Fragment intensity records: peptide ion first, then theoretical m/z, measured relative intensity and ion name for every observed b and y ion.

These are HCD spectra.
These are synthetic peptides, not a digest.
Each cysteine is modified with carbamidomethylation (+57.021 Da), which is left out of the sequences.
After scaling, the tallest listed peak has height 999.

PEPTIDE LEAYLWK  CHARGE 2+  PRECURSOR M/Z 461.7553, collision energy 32
333.192, 999 (y2)
680.377, 961 (y5)
243.134, 619 (b2)
809.419, 528 (y6)
446.276, 304 (y3)
609.340, 210 (y4)
147.113, 158 (y1)
477.234, 102 (b4)
314.171, 93 (b3)

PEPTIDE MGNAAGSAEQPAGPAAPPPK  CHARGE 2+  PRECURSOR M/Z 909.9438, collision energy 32
438.271, 999 (y4)
902.509, 434 (y10)
341.218, 274 (y3)
1374.701, 141 (y15)
303.112, 126 (b3)
244.166, 121 (y2)
1159.611, 87 (y12)
1230.648, 85 (y13)
734.420, 78 (y8)
374.149, 75 (b4)
1030.568, 67 (y11)
509.308, 64 (y5)
445.186, 56 (b5)
917.378, 53 (b10)
677.398, 51 (y7)
1317.680, 44 (y14)
1445.738, 41 (y16)
805.457, 28 (y9)
660.277, 23 (b8)
789.320, 22 (b9)
147.113, 17 (y1)
502.208, 17 (b6)

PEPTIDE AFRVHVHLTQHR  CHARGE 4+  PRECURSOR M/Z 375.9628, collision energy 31
175.119, 999 (y1)
541.284, 781 (y4)
424.238, 774 (b7^2+)
710.410, 711 (b6)
611.341, 682 (b5)
312.178, 674 (y2)
440.236, 542 (y3)
654.368, 535 (y5)
375.214, 441 (b3)
396.217, 387 (y6^2+)
477.269, 276 (y11^3+)
306.174, 232 (b5^2+)
156.593, 181 (y2^2+)
480.780, 119 (b8^2+)
354.538, 104 (b9^3+)
264.481, 104 (y6^3+)
474.282, 91 (b4)
791.427, 90 (y6)
271.146, 84 (y4^2+)
397.224, 75 (b10^3+)
445.751, 69 (y7^2+)
847.469, 65 (b7)
327.688, 61 (y5^2+)
531.304, 60 (b9^2+)
595.333, 57 (b10^2+)
283.161, 57 (b7^3+)
355.708, 48 (b6^2+)
219.113, 45 (b2)
514.281, 38 (y8^2+)
297.503, 32 (y7^3+)
343.190, 26 (y8^3+)
890.495, 18 (y7)
563.815, 17 (y9^2+)

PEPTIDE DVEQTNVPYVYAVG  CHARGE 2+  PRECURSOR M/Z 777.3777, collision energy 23
768.393, 999 (y7)
786.363, 426 (b7)
1145.547, 247 (b10)
175.108, 173 (y2)
215.103, 88 (b2)
409.208, 81 (y4)
1379.648, 73 (b12)
344.145, 61 (b3)
246.145, 49 (y3)

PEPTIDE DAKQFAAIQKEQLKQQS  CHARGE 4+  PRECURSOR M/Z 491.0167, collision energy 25
491.268, 999 (b13^3+)
650.865, 799 (y11^2+)
615.346, 360 (y10^2+)
590.293, 312 (b5)
558.804, 303 (y9^2+)
331.169, 134 (b6^2+)
661.330, 133 (b6)
732.367, 129 (b7)
686.383, 92 (y12^2+)
443.225, 88 (b4)
487.259, 86 (b9^2+)
490.262, 83 (y4)
106.050, 80 (y1)
494.775, 72 (y8^2+)
592.332, 63 (y15^3+)
410.566, 57 (y10^3+)
366.687, 44 (b7^2+)
619.339, 42 (b16^3+)
603.346, 31 (y5)
187.071, 30 (b2)
295.650, 29 (b5^2+)
315.166, 28 (b3)
434.245, 28 (y11^3+)
362.167, 21 (y3)
234.108, 20 (y2)
860.447, 19 (y7)
988.542, 15 (y8)
616.011, 11 (y16^3+)
736.399, 10 (b13^2+)
423.229, 10 (b8^2+)
731.405, 9 (y6)

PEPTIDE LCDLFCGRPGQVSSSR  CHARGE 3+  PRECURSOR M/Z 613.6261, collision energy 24
783.378, 999 (y14^2+)
669.323, 485 (y12^2+)
595.788, 290 (y11^2+)
863.393, 232 (y15^2+)
725.865, 217 (y13^2+)
274.122, 189 (b2)
389.149, 159 (b3)
515.773, 117 (y10^2+)
502.233, 43 (b4)
817.416, 35 (y8)
511.731, 23 (b8^2+)
649.301, 20 (b5)
409.212, 16 (y8^2+)
436.215, 11 (y4)
487.262, 10 (y9^2+)
1022.455, 7 (b8)
175.119, 6 (y1)
809.332, 6 (b6)
535.283, 6 (y5)
720.363, 4 (y7)
652.797, 4 (b11^2+)
588.768, 2 (b10^2+)
349.183, 2 (y3)